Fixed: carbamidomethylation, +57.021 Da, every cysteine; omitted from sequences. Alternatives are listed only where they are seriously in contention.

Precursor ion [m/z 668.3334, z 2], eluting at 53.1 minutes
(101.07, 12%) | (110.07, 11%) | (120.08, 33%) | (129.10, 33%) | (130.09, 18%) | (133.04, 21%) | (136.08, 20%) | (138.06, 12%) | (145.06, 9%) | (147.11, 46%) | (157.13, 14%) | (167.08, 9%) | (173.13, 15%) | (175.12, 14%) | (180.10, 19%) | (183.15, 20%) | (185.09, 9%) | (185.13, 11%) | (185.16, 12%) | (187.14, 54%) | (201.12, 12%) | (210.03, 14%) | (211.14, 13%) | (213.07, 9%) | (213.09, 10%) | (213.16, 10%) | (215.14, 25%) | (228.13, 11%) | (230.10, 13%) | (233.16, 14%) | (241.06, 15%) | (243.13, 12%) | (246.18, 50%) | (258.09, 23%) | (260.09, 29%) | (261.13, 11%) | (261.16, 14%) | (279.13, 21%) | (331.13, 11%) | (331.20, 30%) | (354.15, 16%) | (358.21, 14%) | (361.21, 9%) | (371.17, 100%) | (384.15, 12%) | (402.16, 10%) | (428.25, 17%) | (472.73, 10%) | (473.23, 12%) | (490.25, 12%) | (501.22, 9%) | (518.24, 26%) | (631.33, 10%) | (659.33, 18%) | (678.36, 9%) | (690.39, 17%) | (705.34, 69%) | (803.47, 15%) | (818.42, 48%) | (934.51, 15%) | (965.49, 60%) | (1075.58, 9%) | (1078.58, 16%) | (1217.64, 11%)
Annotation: y1 +K 147.11 | y2 +V 246.18 | y3 +D 361.21 | y4 +E 490.25 | y7 +GSA 705.34 | y8 +I 818.42 | y9 +F 965.49 | y10 +I 1078.58 | b2 +CP 258.09 | b3 +I 371.17 | b4 +F 518.24 | b5 +I 631.33 | y1-H2O 129.10 | y1-NH3 130.09 | a1 133.04 | a2 230.10 | precursor-H2O++ 659.33 | internal GS 145.06 | internal PI-CO 183.15 | internal PI 211.14 | internal IF-CO 233.16 | internal IF 261.16 | internal PIF 358.21 | Imm-F 120.08
Proposed peptides:
* CPIFIGSAEDVK, 0.99
Molecular formula: C59H94N14O19S
Precursor error: -1.3 ppm
Share of listed intensity explained: 54%
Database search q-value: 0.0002
Taxon: Porites lobata
Precursor neutral mass: 1334.652 Da
Stretches of unproven order: C1-P2, G6-A8

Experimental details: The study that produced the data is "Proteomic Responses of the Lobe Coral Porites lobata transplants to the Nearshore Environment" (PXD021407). Sample organism: Porites lobata. Sample details: material: coral fragment; extract: host S9 post-mitochondrial protein fraction, tryptic digest. Proteolysis: trypsin. Acquisition details: instrument Q Exactive, fragmentation HCD.